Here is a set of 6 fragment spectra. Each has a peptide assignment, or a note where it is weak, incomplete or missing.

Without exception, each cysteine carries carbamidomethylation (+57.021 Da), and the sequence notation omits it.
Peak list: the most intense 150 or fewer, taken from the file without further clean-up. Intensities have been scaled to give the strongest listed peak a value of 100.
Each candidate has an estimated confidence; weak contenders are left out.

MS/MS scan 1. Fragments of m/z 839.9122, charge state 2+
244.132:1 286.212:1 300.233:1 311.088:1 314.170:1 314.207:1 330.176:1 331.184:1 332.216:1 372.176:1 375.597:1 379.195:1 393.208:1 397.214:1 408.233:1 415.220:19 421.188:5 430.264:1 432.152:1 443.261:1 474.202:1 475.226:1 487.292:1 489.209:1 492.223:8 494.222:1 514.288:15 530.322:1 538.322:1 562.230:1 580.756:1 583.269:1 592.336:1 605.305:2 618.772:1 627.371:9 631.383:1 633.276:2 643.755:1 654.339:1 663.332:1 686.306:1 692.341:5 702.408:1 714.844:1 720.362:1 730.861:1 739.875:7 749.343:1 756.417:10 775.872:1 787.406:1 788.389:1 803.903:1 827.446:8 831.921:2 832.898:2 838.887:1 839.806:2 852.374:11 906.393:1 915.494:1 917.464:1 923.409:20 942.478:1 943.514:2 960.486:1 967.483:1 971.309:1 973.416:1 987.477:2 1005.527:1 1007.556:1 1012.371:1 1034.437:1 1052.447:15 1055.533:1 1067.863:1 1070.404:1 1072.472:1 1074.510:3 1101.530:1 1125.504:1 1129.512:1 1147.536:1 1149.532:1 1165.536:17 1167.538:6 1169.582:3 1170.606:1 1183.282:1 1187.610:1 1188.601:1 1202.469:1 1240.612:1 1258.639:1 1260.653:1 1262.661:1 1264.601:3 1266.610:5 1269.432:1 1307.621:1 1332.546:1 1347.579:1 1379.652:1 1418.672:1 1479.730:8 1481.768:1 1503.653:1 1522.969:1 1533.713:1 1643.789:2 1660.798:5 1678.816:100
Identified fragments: 421.19: y3 +CNK | 492.22: y4 +A | 605.31: y5 +I | 692.34: y6 +S | 852.37: y7 +C | 923.41: y8 +A | 1052.45: y9 +E | 1165.54: y10 +L | 583.27: y10++ | 1264.60: y11 +V | 739.88: y12++ +K(+86.04) | 415.22: b3 +AEK(+86.04) | 514.29: b4 +V | 627.37: b5 +L | 756.42: b6 +E | 827.45: b7 +A | 987.48: b8 +C | 1074.51: b9 +S | 1187.61: b10 +I | 1258.64: b11 +A | 1418.67: b12 +C | 244.13: y2-NH3 | 906.39: y8-NH3 | 1034.44: y9-H2O | 1147.54: y10-H2O | 730.86: y12-H2O++ | 397.21: b3-H2O | 1169.58: b10-H2O | 1240.61: b11-H2O | 1678.82: p | 286.21: K(+86.04)V-CO internal | 314.17: LEA internal | 314.21: K(+86.04)V internal | 474.20: LEAC internal
Ranked matches:
- AEK(+86.04)VLEACSIACNK, fairly confident
Order not fixed by the main ion series: A1-E2, N13-K14

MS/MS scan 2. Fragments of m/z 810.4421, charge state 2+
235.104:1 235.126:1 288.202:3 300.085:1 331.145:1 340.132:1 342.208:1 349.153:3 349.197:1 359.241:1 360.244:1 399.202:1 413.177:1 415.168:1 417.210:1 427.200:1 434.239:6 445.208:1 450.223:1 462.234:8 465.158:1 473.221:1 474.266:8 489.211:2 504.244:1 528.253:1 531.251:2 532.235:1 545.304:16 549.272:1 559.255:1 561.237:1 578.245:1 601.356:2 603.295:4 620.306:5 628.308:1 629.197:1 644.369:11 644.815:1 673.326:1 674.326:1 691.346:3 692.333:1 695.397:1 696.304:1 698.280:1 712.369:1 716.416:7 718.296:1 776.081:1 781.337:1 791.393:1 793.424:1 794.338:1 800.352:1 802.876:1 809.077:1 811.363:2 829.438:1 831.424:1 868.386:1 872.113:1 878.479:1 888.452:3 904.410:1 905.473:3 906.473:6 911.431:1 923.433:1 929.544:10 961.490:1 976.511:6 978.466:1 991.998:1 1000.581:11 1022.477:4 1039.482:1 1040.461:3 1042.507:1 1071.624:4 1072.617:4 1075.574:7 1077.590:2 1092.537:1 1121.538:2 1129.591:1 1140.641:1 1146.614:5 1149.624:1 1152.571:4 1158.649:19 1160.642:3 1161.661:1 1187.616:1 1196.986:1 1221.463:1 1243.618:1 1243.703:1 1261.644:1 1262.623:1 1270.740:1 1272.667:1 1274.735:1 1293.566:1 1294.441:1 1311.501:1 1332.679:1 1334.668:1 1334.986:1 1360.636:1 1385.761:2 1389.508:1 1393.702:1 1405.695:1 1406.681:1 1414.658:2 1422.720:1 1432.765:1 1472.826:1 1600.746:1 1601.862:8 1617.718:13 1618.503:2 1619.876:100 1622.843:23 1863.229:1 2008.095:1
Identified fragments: 288.20: y2 +IR | 359.24: y3 +A | 474.27: y4 +D | 545.30: y5 +A | 644.37: y6 +V | 929.54: y8 +K(+86.04)A | 1000.58: y9 +A | 1071.62: y10 +A | 1158.65: y11 +S | 1385.76: y13 +NI | 1472.83: y14 +S | 235.10: b2 +FS | 349.15: b3 +N | 462.23: b4 +I | 549.27: b5 +S | 620.31: b6 +A | 691.35: b7 +A | 905.47: b8 +K(+86.04) | 976.51: b9 +A | 1075.57: b10 +V | 1146.61: b11 +A | 1261.64: b12 +D | 1332.68: b13 +A | 342.21: y3-NH3 | 1140.64: y11-H2O | 331.15: b3-H2O | 445.21: b4-NH3 | 531.25: b5-H2O | 532.24: b5-NH3 | 673.33: b7-H2O | 674.33: b7-NH3 | 888.45: b8-NH3 | 1129.59: b11-NH3 | 1243.62: b12-H2O | 434.24: a4 | 1619.88: p
Ranked matches:
- FSNISAAK(+86.04)AVADAIR, fairly confident
Order not fixed by the main ion series: I14-R15

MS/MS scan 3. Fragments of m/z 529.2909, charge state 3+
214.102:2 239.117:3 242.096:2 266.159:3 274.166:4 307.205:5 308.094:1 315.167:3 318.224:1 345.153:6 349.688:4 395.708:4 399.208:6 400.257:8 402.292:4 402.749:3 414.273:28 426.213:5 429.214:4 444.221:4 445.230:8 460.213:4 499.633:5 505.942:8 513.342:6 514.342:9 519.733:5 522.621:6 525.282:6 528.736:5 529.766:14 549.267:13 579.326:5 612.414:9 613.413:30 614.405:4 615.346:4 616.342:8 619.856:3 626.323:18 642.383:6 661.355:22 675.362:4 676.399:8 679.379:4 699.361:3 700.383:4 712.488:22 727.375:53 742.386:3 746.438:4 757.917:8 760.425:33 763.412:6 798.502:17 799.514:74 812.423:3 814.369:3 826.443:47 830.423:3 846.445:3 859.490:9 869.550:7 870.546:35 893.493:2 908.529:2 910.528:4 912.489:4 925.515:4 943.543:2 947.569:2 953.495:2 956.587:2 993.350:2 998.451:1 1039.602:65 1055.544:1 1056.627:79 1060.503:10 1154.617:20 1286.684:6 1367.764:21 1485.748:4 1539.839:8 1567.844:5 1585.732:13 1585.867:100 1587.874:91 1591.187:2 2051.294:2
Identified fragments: 626.32: y5 | 727.38: y6 +T | 826.44: y7 +V | 925.52: y8 +V | 1367.76: y11 +K(+86.04)DI | 757.92: y12++ +F | 661.36: b5 | 760.43: b6 +V | 859.49: b7 +V | 1585.87: p
Ranked matches:
- AFK(+86.04)DIVVTINDHK, leaning

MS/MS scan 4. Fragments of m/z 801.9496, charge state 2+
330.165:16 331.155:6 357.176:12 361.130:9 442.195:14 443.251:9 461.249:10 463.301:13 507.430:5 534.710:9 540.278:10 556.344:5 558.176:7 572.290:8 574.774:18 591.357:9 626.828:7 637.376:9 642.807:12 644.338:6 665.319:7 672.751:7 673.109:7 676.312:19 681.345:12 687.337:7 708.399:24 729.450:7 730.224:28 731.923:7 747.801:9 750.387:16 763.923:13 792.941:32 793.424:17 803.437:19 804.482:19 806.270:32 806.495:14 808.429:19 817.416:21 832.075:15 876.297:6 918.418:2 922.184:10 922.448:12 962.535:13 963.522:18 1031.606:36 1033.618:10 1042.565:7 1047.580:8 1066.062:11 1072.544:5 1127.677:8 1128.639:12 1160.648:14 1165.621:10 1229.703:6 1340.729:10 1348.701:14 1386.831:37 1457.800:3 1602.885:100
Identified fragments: 804.48: y6 | 1031.61: y8 +NI | 1160.65: y9 +E | 637.38: y10++ +L | 1386.83: y11 +I | 330.17: b3 +SEI | 443.25: b4 +L | 572.29: b5 +E | 792.94: p-H2O++ | 793.42: p-NH3++ | 1602.89: p | 357.18: LEN internal
Ranked matches:
- SEILENIK(+86.04)QTLTK, doubtful
- SEILENIKQTLTK(+86.04), doubtful
The doubt is over which residue is modified.

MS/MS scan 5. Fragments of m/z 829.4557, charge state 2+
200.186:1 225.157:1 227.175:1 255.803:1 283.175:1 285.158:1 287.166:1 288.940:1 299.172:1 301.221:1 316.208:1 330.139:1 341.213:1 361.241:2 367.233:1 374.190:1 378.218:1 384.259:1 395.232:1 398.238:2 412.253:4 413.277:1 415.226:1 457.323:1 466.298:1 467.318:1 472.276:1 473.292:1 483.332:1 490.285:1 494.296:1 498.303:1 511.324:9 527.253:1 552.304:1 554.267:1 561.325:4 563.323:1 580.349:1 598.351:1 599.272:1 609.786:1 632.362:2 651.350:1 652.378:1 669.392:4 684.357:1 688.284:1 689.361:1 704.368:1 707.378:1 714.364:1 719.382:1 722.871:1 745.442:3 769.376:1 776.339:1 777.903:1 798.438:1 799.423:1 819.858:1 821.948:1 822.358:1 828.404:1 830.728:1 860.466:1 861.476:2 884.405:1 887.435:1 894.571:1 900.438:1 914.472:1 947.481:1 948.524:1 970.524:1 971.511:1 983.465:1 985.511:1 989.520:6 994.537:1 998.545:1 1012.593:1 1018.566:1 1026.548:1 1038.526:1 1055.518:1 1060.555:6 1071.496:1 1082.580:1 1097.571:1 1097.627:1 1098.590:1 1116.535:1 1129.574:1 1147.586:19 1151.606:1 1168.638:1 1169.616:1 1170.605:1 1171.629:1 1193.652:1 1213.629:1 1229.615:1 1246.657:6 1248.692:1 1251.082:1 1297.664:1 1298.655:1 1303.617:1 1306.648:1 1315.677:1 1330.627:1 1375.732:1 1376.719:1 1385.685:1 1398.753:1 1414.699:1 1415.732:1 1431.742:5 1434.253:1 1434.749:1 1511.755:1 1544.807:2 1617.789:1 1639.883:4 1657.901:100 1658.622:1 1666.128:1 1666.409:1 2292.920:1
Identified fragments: 361.24: y2 +K(+86.04)K | 490.29: y3 +E | 561.33: y4 +A | 632.36: y5 +A | 745.44: y6 +L | 860.47: y7 +D | 989.52: y8 +E | 1060.56: y9 +A | 1147.59: y10 +S | 1246.66: y11 +V | 1431.74: y13 +GQ | 1544.81: y14 +L | 227.18: b2 +LL | 412.25: b4 +GQ | 511.32: b5 +V | 598.35: b6 +S | 669.39: b7 +A | 798.44: b8 +E | 1026.55: b10 +DL | 1097.57: b11 +A | 1168.64: b12 +A | 1297.66: b13 +E | 472.28: y3-H2O | 971.51: y8-H2O | 1129.57: y10-H2O | 1229.62: y11-NH3 | 1414.70: y13-NH3 | 707.38: y13-H2O++ | 395.23: b4-NH3 | 494.30: b5-NH3 | 580.35: b6-H2O | 652.38: b7-NH3 | 1151.61: b12-NH3 | 384.26: a4 | 483.33: a5 | 998.55: a10 | 1657.90: p | 285.16: GQV internal | 299.17: LGQ internal | 398.24: LGQV internal
Ranked matches:
- LLGQVSAEDLAAEK(+86.04)K, fairly confident
Order not fixed by the main ion series: G3-Q4, K14-K15

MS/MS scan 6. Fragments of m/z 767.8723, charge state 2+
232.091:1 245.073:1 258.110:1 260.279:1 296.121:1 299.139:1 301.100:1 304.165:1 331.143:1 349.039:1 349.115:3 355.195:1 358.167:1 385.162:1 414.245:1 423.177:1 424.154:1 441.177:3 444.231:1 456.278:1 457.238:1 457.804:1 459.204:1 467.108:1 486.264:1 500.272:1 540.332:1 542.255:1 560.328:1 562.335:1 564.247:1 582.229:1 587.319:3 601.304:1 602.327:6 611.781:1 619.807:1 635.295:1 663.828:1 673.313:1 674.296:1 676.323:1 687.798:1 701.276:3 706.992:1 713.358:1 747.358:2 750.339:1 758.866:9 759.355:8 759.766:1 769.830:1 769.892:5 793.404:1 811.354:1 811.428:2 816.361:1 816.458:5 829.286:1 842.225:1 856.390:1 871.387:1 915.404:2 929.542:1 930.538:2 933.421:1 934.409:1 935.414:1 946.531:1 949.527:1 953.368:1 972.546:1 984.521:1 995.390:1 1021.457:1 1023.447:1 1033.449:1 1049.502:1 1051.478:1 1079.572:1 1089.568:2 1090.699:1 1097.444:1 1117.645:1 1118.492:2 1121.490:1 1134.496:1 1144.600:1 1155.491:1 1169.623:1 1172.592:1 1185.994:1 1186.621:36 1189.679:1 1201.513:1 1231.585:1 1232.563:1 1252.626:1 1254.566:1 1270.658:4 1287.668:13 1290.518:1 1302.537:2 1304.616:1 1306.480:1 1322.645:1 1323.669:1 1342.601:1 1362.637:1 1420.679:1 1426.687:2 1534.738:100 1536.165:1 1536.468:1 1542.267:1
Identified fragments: 304.17: y2 +ER | 602.33: y5 +ANI | 816.46: y6 +K(+86.04) | 929.54: y7 +L | 1089.57: y8 +C | 1186.62: y9 +P | 1287.67: y10 +T | 349.12: b3 +SCT | 933.42: b7 | 1118.49: b9 +AN | 1231.59: b10 +I | 1270.66: y10-NH3 | 701.28: b6-H2O | 915.40: b7-H2O | 1342.60: b11-H2O | 758.87: p-H2O++ | 759.36: p-NH3++ | 1534.74: p
Ranked matches:
- SCTPCLK(+86.04)ANIER, fairly confident
Order not fixed by the main ion series: S1-C2, A8-N9, E11-R12

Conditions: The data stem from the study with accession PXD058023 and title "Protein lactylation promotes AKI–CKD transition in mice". Organism(s): Mus musculus. Peptides were produced with trypsin as the protease. The spectra were recorded on timsTOF Pro. The peak lists were processed by MaxQuant, which moves fragments of known charge to their 1+ m/z.